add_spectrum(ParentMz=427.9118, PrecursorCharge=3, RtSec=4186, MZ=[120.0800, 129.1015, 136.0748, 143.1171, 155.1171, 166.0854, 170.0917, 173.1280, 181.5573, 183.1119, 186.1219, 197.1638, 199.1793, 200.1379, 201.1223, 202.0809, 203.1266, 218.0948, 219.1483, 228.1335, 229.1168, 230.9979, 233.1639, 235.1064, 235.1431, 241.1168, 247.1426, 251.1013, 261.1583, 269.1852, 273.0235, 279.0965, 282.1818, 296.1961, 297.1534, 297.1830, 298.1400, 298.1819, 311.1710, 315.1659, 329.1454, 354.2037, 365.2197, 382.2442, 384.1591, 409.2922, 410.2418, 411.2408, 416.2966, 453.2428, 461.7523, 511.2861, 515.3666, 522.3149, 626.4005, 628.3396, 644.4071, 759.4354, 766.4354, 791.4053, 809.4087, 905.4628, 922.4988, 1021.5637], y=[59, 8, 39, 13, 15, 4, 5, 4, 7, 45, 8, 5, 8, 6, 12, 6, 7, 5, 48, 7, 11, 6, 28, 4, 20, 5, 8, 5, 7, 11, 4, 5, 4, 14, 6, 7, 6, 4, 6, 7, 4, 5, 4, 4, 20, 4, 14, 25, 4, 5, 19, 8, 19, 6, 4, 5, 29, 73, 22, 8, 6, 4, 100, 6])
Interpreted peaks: y3 at 416.2966; y4 at 515.3666; y5 at 644.4071; y6 at 759.4354; y7 at 922.4988; y7(2+) at 461.7523; y8 at 1021.5637; y8(2+) at 511.2861; b2 at 261.1583; y3-17(2+) at 200.1379; y5-18 at 626.4005; y7-17 at 905.4628; y7-17(2+) at 453.2428; a2 at 233.1639; internal-EV-28 at 201.1223; internal-FV-28 at 219.1483; internal-EV at 229.1168; internal-FV at 247.1426; internal-YD-28 at 251.1013; internal-YD at 279.0965; F immonium at 120.0800; Y immonium at 136.0748
Proposed peptides:
1. IFVYDEVRKL 0.99
PTMs: none
Theoretical neutral mass: 1280.7129 Da
Precursor error: +0.5 ppm
Intensity explained: 57%
Protein: Sodium/potassium-transporting ATPase subunit alpha-1 (ATP1A1, P05023)
Protein positions: 998-1007
Measured neutral mass: 1280.714 Da
Residues the ladder does not order: I1-F2, R8-L10

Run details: Material from Homo sapiens was analysed. Sarkosyl-insoluble, pronase-treated TDP-43 filaments dissolved in HFIP, reduced, alkylated, chymotrypsin-digested, STAGE-tip fractionated; nanoLC C18 (HSS T3) on Orbitrap Eclipse, DDA HCD MS2. Proteins were subjected to digestion with chymotrypsin. Setup: Orbitrap Eclipse, HCD.